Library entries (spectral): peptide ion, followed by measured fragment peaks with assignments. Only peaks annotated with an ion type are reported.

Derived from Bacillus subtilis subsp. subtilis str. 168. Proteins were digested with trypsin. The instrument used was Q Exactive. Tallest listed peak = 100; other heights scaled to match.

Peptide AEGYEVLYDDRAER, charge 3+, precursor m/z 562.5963
102.055 / 33 imm E
112.087 / 8 imm R-NH3
136.076 / 52 imm Y
173.092 / 68 a2
175.119 / 29 y1
193.098 / 23 int(GY-CO)
201.088 / 40 b2
201.124 / 14 int(EV-CO)
211.108 / 4 int(EV-H2O)
213.160 / 7 int(VL)
221.093 / 16 int(GY)
229.119 / 11 int(EV)
258.109 / 10 b3
293.112 / 8 int(YE)
323.667 / 25 y5^2
350.135 / 13 int(EGY)
375.199 / 3 y3
462.711 / 4 y7^2
510.248 / 9 y8-H2O^2
519.256 / 10 y8^2
531.300 / 22 y4
646.329 / 4 y5
807.872 / 4 y13^2
907.393 / 13 y7-NH3
1136.568 / 28 y9
1265.615 / 34 y10
1485.697 / 100 y12
Confidence: 0.99

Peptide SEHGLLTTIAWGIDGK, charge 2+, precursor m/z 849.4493
110.072 / 100 imm H
129.103 / 53 y1-H2O
204.135 / 73 y2
308.174 / 25 int(HGL)
319.159 / 56 y3
354.140 / 24 b3
411.165 / 36 b4
489.269 / 46 y5
524.252 / 61 b5
675.347 / 29 y6
741.418 / 28 y14^2
746.381 / 26 y7
1061.563 / 45 y10
Confidence: 0.99

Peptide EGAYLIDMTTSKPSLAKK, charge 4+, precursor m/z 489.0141
104.053 / 35 imm M
129.102 / 100 y1-H2O
130.086 / 21 y1-NH3
136.076 / 88 imm Y
147.113 / 43 y1
159.077 / 7 a2
258.110 / 10 b3
403.162 / 24 b4-H2O
516.249 / 9 b5-H2O
534.255 / 8 b5
643.416 / 34 y6
858.547 / 10 y8
959.593 / 15 y9
1060.640 / 27 y10
1191.681 / 12 y11
1288.695 / 18 y12-H2O
1306.707 / 24 y12
Confidence: 0.99